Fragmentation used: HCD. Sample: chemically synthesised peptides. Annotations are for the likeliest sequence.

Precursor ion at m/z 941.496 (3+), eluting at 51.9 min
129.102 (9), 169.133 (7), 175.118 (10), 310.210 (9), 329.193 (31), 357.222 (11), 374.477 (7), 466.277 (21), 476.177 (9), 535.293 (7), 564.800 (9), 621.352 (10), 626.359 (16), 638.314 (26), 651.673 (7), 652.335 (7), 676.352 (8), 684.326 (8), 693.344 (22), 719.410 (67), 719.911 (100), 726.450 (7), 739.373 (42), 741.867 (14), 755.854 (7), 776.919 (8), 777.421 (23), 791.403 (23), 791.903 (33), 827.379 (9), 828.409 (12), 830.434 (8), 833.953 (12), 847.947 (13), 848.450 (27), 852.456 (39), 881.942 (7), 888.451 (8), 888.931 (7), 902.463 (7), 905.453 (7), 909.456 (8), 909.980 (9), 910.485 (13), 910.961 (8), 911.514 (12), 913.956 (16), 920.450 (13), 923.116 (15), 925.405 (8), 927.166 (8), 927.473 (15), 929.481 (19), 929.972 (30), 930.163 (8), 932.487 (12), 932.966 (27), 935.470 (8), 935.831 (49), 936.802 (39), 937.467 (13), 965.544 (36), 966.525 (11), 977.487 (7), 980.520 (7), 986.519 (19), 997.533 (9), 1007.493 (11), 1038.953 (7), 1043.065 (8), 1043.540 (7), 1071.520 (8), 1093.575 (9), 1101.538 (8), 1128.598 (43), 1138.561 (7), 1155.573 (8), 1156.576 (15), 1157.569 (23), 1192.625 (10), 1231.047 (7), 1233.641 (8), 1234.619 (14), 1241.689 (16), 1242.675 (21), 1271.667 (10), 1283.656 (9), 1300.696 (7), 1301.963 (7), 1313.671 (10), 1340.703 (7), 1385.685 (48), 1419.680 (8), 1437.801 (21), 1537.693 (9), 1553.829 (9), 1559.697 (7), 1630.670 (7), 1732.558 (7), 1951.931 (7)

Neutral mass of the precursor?
A neutral mass of 2821.466 Da follows from (m/z − 1.00728) × 3.

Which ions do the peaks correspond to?
175.118: y1 +R
466.277: y3 +KY
638.314: y5 +GD
739.373: y6 +T
852.456: y7 +L
965.544: y8 +L
1128.598: y9 +Y
564.800: y9^2
1241.689: y10 +L
621.352: y10^2
1437.801: y12 +PV
719.410: y12^2
776.919: y13^2 +D
1233.641: y22^2
357.222: b3 +VTR
997.533: b10
1157.569: b11 +C[Carbamidomethyl]
1385.685: b13 +LD
693.344: b13^2
741.867: b14^2 +P
791.403: b15^2 +V
847.947: b16^2 +L
929.481: b17^2 +Y
980.520: b10-17
935.831: precursor-17^3
310.210: int. PVL
476.177: int. SC[Carbamidomethyl]LD
719.911: y12^2 M+1
791.903: b15^2 M+1

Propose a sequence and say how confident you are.
VTRPLASANSC[Carbamidomethyl]LDPVLYLLTGDKYR
Assignment confidence: very likely, 90%

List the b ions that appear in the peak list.
b3, b10, b11, b13, b14, b15, b16 and b17.

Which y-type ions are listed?
y1, y3, y5, y6, y7, y8, y9, y10, y12, y13 and y22.

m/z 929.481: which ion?
What appears at m/z 929.481 is b17^2, namely the first 17 residues (VTRPLASANSCLDPVLY), charge 2+.